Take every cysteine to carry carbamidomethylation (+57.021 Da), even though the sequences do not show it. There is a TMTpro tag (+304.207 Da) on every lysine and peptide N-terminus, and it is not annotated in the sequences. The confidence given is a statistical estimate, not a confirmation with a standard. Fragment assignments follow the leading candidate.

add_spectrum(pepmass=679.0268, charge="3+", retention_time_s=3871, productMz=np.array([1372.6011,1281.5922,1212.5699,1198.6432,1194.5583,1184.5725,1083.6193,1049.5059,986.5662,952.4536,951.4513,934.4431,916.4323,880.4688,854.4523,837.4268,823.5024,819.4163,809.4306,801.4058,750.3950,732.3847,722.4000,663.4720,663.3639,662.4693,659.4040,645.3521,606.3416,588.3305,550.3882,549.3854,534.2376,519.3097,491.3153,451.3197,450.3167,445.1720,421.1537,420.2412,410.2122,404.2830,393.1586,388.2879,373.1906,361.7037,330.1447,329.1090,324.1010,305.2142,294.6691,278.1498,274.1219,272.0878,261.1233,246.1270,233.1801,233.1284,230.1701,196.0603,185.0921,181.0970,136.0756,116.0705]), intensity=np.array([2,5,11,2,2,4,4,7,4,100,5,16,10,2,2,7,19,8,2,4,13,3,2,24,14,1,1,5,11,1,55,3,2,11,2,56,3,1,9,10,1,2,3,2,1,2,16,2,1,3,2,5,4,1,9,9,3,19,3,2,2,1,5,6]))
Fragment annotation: imm. Y = 136.08, int(PY-28) = 233.13, int(CL-28) = 246.13, int(PY) = 261.12, int(CL) = 274.12, tag ion = 305.21, int(YC) = 324.10, int(CLV) = 373.19, b1 = 420.24, int(PYC) = 421.15, y1 = 451.32, a2 = 491.32, b2 = 519.31, int(PYCL) = 534.24, y2 = 550.39, b3-18 = 588.33, b3 = 606.34, b4-18 = 645.35, b4 = 663.36, y3 = 663.47, a5 = 722.40, b5-18 = 732.38, b5 = 750.40, a6 = 809.43, b6-18 = 819.42, y4 = 823.50, b6 = 837.43, b7-18 = 934.44, b7 = 952.45, y5 = 986.57, b8 = 1049.51, y6 = 1083.62, a9 = 1184.57, b9-18 = 1194.56, y7 = 1198.64, b9 = 1212.57, b10 = 1372.60
Matches: {"DVSGSSDPYCLVK": "99%"}
Modified residues: only the fixed ones
Monoisotopic mass: 2034.0589 Da
Error: -0.2 ppm
Matched intensity: 83%
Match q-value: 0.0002
Protein: RAS protein activator like 1 (Rasal1, D3ZHY9)
Stretches of unproven order: none

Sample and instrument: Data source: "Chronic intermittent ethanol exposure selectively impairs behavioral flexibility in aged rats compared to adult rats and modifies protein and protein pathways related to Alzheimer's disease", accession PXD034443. The sample is from Rattus norvegicus. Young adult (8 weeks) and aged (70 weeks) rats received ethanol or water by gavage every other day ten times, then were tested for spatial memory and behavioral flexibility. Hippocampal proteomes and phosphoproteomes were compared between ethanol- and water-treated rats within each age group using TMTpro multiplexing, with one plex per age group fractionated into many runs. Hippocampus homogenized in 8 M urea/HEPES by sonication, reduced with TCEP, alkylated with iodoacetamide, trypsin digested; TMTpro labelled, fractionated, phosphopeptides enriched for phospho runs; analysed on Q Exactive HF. Sample conditions: material: hippocampus; time: aged (70 weeks old at start); tmt mix: ethanol gavage and water gavage rats; fraction: 23. The digesting enzyme was trypsin. The instrument in this experiment was Q Exactive HF.